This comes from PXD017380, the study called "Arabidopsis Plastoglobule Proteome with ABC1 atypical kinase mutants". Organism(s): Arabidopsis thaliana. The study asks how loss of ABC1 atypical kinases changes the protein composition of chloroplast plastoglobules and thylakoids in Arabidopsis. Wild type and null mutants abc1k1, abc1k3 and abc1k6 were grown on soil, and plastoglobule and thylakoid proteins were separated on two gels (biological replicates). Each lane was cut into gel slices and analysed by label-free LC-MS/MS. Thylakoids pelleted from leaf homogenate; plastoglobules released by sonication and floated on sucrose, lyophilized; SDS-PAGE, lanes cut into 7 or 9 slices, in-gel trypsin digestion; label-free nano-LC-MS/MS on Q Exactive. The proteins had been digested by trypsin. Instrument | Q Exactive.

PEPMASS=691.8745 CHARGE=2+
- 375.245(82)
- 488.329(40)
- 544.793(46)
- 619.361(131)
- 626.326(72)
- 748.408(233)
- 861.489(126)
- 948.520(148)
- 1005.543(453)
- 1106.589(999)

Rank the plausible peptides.
LYTGSLEMISLR, 0.99

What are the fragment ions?
  544.793 y10-H2O++
  619.361 y5
  626.326 y11-H2O++
  748.408 y6
  861.489 y7
  948.520 y8
  1005.543 y9
  1106.589 y10

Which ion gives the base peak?
That peak, m/z 1106.589, is y10: the last 10 residues (TGSLEMISLR), charge 1+.

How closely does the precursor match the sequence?
With a calculated m/z of 691.8710, the error comes to +5.0 ppm.

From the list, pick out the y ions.
y5, y6, y7, y8, y9 and y10.

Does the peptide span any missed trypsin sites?
None were missed.